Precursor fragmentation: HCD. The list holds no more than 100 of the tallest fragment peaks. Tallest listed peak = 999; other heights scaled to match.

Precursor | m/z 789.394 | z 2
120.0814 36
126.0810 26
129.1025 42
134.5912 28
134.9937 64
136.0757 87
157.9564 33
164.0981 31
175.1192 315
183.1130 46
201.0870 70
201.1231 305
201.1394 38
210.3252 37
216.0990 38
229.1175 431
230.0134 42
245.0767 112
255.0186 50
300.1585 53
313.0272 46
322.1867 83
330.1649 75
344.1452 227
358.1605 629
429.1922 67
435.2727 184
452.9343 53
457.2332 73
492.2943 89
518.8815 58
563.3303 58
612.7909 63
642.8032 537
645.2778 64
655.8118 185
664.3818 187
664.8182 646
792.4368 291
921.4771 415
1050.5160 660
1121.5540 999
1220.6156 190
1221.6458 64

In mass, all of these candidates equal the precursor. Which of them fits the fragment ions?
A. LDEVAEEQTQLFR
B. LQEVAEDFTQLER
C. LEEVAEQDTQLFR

Selected: A, LDEVAEEQTQLFR.

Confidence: 99%
What each peak is: 120.08: imm. F | 175.12: y1 | 201.09: internal AE | 201.12: a2 | 229.12: b2 | 245.08: internal DE | 322.19: y2 | 330.16: a3 | 344.15: internal DEV | 358.16: b3 | 435.27: y3 | 457.23: b4 | 563.33: y4 | 664.38: y5 | 792.44: y6 | 921.48: y7 | 1050.52: y8 | 1121.55: y9 | 1220.62: y10